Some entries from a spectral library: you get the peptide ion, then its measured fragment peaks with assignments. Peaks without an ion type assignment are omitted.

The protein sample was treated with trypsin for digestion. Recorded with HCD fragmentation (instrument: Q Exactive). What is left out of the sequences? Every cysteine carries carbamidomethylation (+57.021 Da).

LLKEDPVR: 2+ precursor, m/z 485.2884
70.066 / 26% immonium P
72.081 / 83% immonium V
84.045 / 13% immonium E-H2O
84.081 / 30% immonium K-NH3
86.097 / 100% immonium L/I
102.055 / 12% immonium E
169.133 / 7% int. PV-CO
175.118 / 38% y1
197.128 / 6% int. PV
199.180 / 65% a2
227.174 / 18% b2
242.184 / 11% int. LK
363.691 / 19% y6-NH3++
371.238 / 76% y3
372.203 / 84% y6++
373.169 / 7% int. KED
428.746 / 39% y7++
599.336 / 12% b5
615.306 / 53% y5
743.401 / 66% y6
856.484 / 8% y7
Confidence: probable

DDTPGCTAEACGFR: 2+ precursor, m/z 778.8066
304.112 / 2% a3
314.096 / 2% b3-H2O
315.110 / 7% int. PGC
332.106 / 5% b3
379.206 / 4% y3
416.158 / 3% int. TPGC
487.196 / 2% int. PGCTA
536.218 / 3% y9++
539.238 / 6% y4
604.250 / 6% y11-H2O++
610.273 / 11% y5
613.255 / 100% y11++
616.235 / 2% int. PGCTAE
628.199 / 1% b6-H2O
646.208 / 1% b6
654.774 / 8% y12-H2O++
663.778 / 12% y12++
739.314 / 11% y6
769.797 / 1% parent-H2O++
810.352 / 15% y7
911.399 / 19% y8
1071.429 / 8% y9
1128.449 / 16% y10
1225.502 / 24% y11
Confidence: confident

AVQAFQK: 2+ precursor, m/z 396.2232
72.081 / 37% immonium V
84.045 / 7% immonium Q-NH3
84.081 / 5% immonium K-NH3
101.071 / 19% immonium Q
120.080 / 31% immonium F
129.102 / 9% y1-H2O
130.086 / 5% y1-NH3
143.117 / 100% a2
147.112 / 12% y1
171.112 / 21% b2
191.117 / 8% int. AF-CO
219.111 / 5% int. AF
228.133 / 2% int. VQ
257.160 / 2% y2-H2O
258.143 / 9% y2-NH3
275.171 / 6% y2
276.132 / 5% int. FQ
347.169 / 6% int. QAF
422.236 / 9% y3
493.274 / 14% y4
604.307 / 15% y5-NH3
621.334 / 18% y5
Confidence: confident

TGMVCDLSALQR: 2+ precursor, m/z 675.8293
101.070 / 5% immonium Q
104.052 / 49% immonium M
157.133 / 7% int. AL-CO
159.076 / 14% b2
173.128 / 8% int. LS-CO
175.118 / 31% y1
185.128 / 5% int. AL
201.122 / 10% int. LS
203.120 / 10% int. MV-CO
229.117 / 6% int. DL
231.115 / 5% int. MV
290.116 / 64% b3
303.176 / 10% y2
361.189 / 13% a4
389.184 / 11% b4
416.261 / 9% y3
481.739 / 9% y8++
487.297 / 14% y4
531.271 / 8% y9++
574.329 / 32% y5
666.821 / 10% parent-H2O++
687.413 / 24% y6
802.438 / 37% y7
962.468 / 100% y8
1061.536 / 32% y9
Confidence: confident

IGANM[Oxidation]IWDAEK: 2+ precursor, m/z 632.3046
101.071 / 21% int. GA-CO
102.055 / 17% immonium E
129.065 / 13% int. GA
129.102 / 26% y1-H2O
130.086 / 16% y1-NH3
143.117 / 17% a2
147.112 / 44% y1
171.112 / 81% b2
186.087 / 17% int. AN
242.149 / 44% b3
243.109 / 14% int. GAN
258.144 / 14% y2-H2O
262.085 / 16% int. NM[Oxidation]
276.154 / 17% y2
347.192 / 37% y3
356.192 / 10% b4
375.166 / 8% int. NM[Oxidation]I
390.143 / 12% int. GANM[Oxidation]
439.228 / 10% b5-CH4SO
462.218 / 52% y4
486.199 / 25% b5-NH3
503.225 / 17% b5
511.732 / 25% y8++
543.761 / 9% y10-CH4SO++
567.249 / 8% y10-NH3++
575.762 / 10% y10++
600.304 / 15% parent-CH4SO++
623.789 / 10% parent-NH3++
648.296 / 100% y5
761.381 / 73% y6
785.366 / 9% b7-NH3
844.419 / 11% y7-CH4SO
908.414 / 32% y7
958.460 / 16% y8-CH4SO
1022.456 / 34% y8
1086.515 / 27% y10-CH4SO
1093.502 / 11% y9
1150.513 / 63% y10
Confidence: confident